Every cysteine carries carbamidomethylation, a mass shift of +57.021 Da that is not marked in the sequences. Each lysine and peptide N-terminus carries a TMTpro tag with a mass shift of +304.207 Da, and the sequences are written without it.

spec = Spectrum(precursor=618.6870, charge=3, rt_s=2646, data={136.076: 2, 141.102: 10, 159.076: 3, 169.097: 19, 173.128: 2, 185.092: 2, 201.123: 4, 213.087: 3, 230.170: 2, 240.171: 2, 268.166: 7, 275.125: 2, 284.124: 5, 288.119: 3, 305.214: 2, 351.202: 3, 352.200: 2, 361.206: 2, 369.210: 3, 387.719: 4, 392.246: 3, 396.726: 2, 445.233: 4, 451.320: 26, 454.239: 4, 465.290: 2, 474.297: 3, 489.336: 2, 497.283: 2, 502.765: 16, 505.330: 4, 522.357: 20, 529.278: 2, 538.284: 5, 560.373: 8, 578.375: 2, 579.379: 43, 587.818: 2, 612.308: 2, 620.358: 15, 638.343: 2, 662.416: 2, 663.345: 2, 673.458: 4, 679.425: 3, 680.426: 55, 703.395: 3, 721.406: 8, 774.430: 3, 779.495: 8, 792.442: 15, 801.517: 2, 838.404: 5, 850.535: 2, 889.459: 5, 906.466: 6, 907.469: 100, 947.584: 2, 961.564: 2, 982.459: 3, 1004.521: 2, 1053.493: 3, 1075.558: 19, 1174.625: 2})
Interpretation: SLDTADPAVTGAK
Est. probability: 99%
Error: +0.0 ppm; Matched intensity: 80%; Cleavages seen: 12 of 12; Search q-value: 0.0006; Source protein: Ras-related protein Rab-3A (Rab3a, P63011); Position in protein: 190-202; Measured neutral mass: 1853.039 Da; Order not shown by the fragments: none
Fragment assignments: [(141.102, "internal PA-CO"), (159.076, "internal TG"), (169.097, "internal PA"), (173.128, "internal VT-CO"), (185.092, "internal DP-CO"), (201.123, "internal VT"), (213.087, "internal DP"), (268.166, "internal PAV"), (284.124, "internal ADP"), (288.119, "internal DTA"), (305.214, "whole tag"), (392.246, "b1"), (451.320, "y1"), (465.290, "y7-H2O 2+"), (474.297, "y7 2+"), (505.330, "b2"), (522.357, "y2"), (579.379, "y3"), (620.358, "b3"), (662.416, "y4-H2O"), (680.426, "y4"), (703.395, "b4-H2O"), (721.406, "b4"), (774.430, "b5-H2O"), (779.495, "y5"), (792.442, "b5"), (850.535, "y6"), (889.459, "b6-H2O"), (907.469, "b6"), (947.584, "y7"), (1004.521, "b7"), (1075.558, "b8"), (1174.625, "b9")]

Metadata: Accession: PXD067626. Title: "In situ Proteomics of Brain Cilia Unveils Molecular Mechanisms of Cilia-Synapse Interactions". Sample source (organism): Mus musculus. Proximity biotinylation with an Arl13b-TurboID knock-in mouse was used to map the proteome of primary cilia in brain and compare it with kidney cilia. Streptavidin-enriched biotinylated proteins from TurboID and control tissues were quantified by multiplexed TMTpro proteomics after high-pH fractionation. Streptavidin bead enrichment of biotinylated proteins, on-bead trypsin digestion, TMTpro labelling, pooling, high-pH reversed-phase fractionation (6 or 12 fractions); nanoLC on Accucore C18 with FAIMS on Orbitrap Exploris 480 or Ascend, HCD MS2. Digest: trypsin. Peptides were fragmented with HCD.